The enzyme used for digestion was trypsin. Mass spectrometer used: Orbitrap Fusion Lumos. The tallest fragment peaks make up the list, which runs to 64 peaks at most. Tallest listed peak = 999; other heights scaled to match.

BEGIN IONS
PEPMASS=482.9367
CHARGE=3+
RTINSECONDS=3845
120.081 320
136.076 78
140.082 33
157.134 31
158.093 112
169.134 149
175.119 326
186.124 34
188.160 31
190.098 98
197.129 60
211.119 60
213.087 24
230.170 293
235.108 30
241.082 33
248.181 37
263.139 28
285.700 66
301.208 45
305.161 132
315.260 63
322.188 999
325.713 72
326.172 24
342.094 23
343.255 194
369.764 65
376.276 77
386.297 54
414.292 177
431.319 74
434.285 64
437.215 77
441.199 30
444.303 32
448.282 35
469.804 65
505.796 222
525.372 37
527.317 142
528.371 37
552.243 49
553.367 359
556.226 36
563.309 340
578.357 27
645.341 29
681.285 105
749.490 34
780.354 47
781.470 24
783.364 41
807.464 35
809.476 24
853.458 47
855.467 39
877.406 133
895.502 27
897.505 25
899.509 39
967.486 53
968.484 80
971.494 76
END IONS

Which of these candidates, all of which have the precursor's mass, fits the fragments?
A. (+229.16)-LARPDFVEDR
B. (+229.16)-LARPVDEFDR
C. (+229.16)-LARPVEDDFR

(C)
Matched b and y ions by option: 6 for A, 9 for B and 13 for C.

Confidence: almost certain, 99%
Labelled peaks:
y2	322.188
b3-NH3	553.367
b8(2+)	563.309
y1	175.119
immonium F	120.081
cleaved tag	230.170
b7(2+)	505.796
b1	343.255
b2	414.292
internal PV-CO	169.134
y7	877.406
y2-NH3	305.161
y1-NH3	158.093
y5	681.285
y3	437.215
b4-NH3(2+)	325.713
b3(2+)	285.700
a1	315.260
internal PV	197.129
a2	386.297
y4	552.243
y6	780.354
internal PVEDD	556.226
b6(2+)	448.282
b5-NH3	749.490
internal PVED	441.199
internal PVE	326.172